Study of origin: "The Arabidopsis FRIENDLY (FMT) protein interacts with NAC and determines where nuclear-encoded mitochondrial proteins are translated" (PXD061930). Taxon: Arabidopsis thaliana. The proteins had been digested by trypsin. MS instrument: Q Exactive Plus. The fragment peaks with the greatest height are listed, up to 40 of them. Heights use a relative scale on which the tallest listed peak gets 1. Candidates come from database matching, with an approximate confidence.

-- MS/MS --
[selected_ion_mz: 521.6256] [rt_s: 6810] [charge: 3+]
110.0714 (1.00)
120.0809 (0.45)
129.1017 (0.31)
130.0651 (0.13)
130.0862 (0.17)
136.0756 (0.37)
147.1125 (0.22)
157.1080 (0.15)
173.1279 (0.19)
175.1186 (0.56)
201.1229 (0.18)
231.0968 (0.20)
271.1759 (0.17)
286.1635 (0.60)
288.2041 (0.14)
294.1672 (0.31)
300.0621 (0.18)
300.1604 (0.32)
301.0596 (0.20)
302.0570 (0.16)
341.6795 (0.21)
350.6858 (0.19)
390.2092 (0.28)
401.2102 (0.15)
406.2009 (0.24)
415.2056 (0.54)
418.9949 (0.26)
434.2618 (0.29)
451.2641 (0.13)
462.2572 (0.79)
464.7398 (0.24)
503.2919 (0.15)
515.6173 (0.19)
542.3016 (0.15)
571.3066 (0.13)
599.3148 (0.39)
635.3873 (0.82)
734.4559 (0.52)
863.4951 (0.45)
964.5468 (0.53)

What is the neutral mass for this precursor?
Evaluating 3 × (m/z − 1.00728) gives 1561.855 Da.

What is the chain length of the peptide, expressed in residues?
13 residues.

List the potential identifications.
RHPAHTEVLAYLR
How sure: 99%

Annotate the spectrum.
110.0714 immonium H | 635.3873 y5 | 462.2572 b4 | 175.1186 y1 | 415.2056 b7^2 | 964.5468 y8 | 734.4559 y6 | 863.4951 y7 | 599.3148 b5 | 136.0756 immonium Y | 300.1604 b5^2 | 294.1672 b2 | 434.2618 a4 | 464.7398 b8^2 | 406.2009 b7-H2O^2 | 341.6795 b6-H2O^2 | 231.0968 internal TE | 350.6858 b6^2 | 515.6173 precursor-H2O^3 | 271.1759 y2-NH3 | 157.1080 y1-H2O | 542.3016 y9-H2O^2 | 288.2041 y2 | 451.2641 y3

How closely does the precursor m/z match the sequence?
We calculate m/z 521.6232, so the error is +4.6 ppm.

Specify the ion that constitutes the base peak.
The ion immonium H accounts for m/z 110.0714: the immonium ion of histidine.